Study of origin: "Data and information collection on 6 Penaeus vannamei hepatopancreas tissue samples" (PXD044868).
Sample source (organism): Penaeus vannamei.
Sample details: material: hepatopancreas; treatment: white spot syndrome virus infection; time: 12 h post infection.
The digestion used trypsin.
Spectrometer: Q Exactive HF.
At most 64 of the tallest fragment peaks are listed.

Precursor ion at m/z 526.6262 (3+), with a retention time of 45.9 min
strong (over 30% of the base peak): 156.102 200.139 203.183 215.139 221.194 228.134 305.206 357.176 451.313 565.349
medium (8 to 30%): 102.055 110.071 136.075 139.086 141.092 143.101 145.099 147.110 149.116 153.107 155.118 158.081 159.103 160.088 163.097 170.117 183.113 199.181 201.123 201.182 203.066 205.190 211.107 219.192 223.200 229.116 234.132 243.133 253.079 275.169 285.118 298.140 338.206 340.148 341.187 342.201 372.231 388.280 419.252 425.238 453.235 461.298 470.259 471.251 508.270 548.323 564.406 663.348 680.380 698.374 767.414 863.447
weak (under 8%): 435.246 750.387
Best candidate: NLEILDLSDNK[iTRAQ8plex] (confidence 0.99)
Mods: an iTRAQ 8-plex tag on K11; Elemental formula: C61[13C]7H116N17[15N]O24; Calculated monoisotopic mass: 1576.8615 Da; Precursor mass error: -3.0 ppm; Matched intensity: 38%; Backbone bonds with an ion: 7 of 10; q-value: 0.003; Measured neutral mass: 1576.857 Da
Fragment annotation: y1 = 451.313 | y3 = 680.380 | y4 = 767.414 | b2 = 228.134 | b3 = 357.176 | b4 = 470.259 | b6 = 698.374 | y4-NH3 = 750.387 | b2-NH3 = 211.107 | b3-NH3 = 340.148 | b4-NH3 = 453.235 | a2 = 200.139 | internal ILD = 342.201 | immonium E = 102.055